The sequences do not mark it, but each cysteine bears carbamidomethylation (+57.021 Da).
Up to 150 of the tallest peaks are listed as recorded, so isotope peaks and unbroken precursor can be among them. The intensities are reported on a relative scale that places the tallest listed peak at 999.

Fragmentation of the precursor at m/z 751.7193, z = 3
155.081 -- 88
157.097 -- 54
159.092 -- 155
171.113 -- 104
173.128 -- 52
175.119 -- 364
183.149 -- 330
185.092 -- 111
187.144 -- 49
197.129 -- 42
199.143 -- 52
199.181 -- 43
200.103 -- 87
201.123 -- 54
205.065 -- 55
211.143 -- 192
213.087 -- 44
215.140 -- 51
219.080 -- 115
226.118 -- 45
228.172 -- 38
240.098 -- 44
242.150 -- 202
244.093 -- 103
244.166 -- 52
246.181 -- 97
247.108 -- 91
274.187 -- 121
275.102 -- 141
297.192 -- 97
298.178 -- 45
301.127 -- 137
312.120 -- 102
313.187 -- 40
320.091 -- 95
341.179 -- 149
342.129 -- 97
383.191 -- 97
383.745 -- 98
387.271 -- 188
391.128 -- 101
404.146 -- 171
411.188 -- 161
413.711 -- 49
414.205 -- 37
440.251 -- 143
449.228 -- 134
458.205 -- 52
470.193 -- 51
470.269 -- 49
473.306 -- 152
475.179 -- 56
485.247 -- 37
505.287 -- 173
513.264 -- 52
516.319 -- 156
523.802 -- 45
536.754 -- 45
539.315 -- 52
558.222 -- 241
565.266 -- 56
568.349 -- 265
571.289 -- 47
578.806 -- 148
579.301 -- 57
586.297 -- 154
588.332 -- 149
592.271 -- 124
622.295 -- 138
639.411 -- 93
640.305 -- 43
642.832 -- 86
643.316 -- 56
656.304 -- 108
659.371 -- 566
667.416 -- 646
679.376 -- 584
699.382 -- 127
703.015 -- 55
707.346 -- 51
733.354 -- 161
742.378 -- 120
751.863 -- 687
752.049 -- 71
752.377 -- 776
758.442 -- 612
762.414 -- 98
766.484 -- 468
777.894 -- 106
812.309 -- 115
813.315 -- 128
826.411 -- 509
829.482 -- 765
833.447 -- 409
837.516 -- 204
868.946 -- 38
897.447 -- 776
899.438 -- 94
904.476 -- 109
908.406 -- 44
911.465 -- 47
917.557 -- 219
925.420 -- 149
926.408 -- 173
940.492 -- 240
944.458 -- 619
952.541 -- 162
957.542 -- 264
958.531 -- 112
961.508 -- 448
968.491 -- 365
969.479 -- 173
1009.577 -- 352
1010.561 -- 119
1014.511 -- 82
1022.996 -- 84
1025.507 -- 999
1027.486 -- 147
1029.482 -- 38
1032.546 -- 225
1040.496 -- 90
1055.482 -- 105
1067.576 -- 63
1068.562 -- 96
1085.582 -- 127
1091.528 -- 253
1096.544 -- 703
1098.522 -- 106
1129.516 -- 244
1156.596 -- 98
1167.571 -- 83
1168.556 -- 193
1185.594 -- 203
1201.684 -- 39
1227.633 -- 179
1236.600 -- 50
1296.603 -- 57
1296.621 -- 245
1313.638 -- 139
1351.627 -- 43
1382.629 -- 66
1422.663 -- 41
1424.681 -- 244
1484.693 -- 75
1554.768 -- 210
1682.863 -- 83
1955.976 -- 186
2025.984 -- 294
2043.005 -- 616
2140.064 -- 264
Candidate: LPSSWKPDEQQQAVADNLVK
Certainty: 99%
Modified residues: none | Monoisotopic mass: 2252.1437 Da | Backbone bonds with an ion: 15 of 19 | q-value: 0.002 | Precursor neutral mass: 2252.136 Da
Marked peaks:
829.482 y8
2043.005 y18
758.442 y7
659.371 y6
183.149 a2
2025.984 y18-NH3
957.542 y9
2140.064 y19
1296.621 b11
1424.681 b12
940.492 y9-NH3
1554.768 y14
242.150 internal-AVA
1168.556 b10
211.143 b2
1955.976 y17
969.479 y17-H2O++
159.092 immonium W
586.297 internal-PSSWK
473.306 y4
341.179 internal-KPD
588.332 y5
1085.582 y10
699.382 b6
777.894 y14++
342.129 internal-PDE
246.181 y2
1068.562 y10-NH3
1040.496 b9
1682.863 y15
1067.576 y10-H2O
458.205 internal-PSSW
470.269 y9-H2O++
571.289 b5
911.465 b8
298.178 b3
640.305 b11-NH3++
228.172 y2-H2O

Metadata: The sample analysed here came from Arabidopsis thaliana. The peptides come from proteins digested with trypsin. MS instrument: Q Exactive HF. Fragment peaks have been charge-reduced to 1+ wherever their charge could be determined.